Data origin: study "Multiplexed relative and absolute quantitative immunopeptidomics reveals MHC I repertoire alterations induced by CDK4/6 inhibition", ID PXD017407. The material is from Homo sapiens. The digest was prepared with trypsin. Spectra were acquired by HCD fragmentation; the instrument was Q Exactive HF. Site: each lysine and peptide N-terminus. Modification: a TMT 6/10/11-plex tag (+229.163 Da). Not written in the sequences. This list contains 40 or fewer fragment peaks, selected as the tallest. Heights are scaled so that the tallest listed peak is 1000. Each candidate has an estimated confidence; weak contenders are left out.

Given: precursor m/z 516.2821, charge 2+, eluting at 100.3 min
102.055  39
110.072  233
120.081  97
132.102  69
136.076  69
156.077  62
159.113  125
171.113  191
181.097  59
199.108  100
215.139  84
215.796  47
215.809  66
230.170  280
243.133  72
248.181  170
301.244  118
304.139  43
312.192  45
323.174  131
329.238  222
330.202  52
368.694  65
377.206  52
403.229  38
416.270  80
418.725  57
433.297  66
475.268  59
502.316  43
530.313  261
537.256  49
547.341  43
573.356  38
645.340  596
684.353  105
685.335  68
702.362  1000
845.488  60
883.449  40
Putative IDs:
1) VSNDGPTL 0.99
Modifications: only the fixed ones | Formula: C41[13C]4H75N10[15N]O16 | Precursor error: -0.1 ppm | Share of listed intensity explained: 66% | Species: Homo sapiens | Measured neutral mass: 1030.550 Da | Specificity: one end was not made by the enzyme
Explained peaks: 702.362 is b(5), 645.340 is b(4), 230.170 is whole tag, 530.313 is b(3), 329.238 is b(1), 171.113 is int. PT-CO, 301.244 is a(1), 684.353 is b(5)-H2O, 199.108 is int. PT, 215.139 is y(2)-H2O, 416.270 is b(2), 132.102 is y(1), 685.335 is b(5)-NH3, 181.097 is int. PT-H2O, 330.202 is y(3), 312.192 is y(3)-H2O, 502.316 is a(3)